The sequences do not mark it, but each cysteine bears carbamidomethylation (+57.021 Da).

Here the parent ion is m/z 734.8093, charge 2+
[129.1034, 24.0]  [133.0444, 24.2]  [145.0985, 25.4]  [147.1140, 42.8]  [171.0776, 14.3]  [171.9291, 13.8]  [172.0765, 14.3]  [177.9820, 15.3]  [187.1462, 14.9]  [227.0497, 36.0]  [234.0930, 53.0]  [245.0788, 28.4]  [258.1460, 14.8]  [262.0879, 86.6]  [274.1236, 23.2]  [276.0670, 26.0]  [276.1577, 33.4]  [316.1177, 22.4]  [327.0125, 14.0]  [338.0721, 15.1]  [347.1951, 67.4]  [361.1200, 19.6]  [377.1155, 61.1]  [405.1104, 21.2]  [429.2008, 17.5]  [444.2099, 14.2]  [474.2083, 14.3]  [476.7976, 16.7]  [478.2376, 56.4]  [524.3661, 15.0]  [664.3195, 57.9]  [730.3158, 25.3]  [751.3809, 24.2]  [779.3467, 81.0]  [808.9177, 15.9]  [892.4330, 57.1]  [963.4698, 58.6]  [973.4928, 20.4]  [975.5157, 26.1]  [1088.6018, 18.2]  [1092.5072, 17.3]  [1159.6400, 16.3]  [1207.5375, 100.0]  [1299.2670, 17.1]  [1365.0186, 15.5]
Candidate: TCDEALDWMAEK
Confidence: high, 99%
Elemental formula: C61H93N15O23S2 | Matched intensity: 68% | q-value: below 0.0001 | From protein: Spectrin beta chain, non-erythrocytic 1 isoform X1 (LOC113507246, A0A7E5WZP3) | Position in protein: 1124-1135 | Taxon: Trichoplusia ni | Measured neutral mass: 1467.604 Da | Residues whose order the peaks leave open: T1-C2
What each peak is: y1 = 147.1140, y2 = 276.1577, y3 = 347.1951, y4 = 478.2376, y5 = 664.3195, y6 = 779.3467, y7 = 892.4330, y8 = 963.4698, y9 = 1092.5072, y10 = 1207.5375, b2 = 262.0879, b3 = 377.1155, y1-H2O = 129.1034, y2-H2O = 258.1460, a2 = 234.0930, internal-DE = 245.0788, internal-CD = 276.0670, internal-DEA = 316.1177, internal-CDE = 405.1104, internal-DEAL = 429.2008, immonium C(cam) = 133.0444

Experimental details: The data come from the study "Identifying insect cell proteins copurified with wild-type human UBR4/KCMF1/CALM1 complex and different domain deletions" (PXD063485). The biological material was derived from Trichoplusia ni. Conditions of this sample: strain: High Five cells; material: purified recombinant human UBR4/KCMF1/CALM1 complex with copurified insect proteins; extract: HisTrap affinity and size-exclusion purification. Proteins were cut into peptides with trypsin. The instrument was Orbitrap Exploris 480, and the fragmentation method was HCD.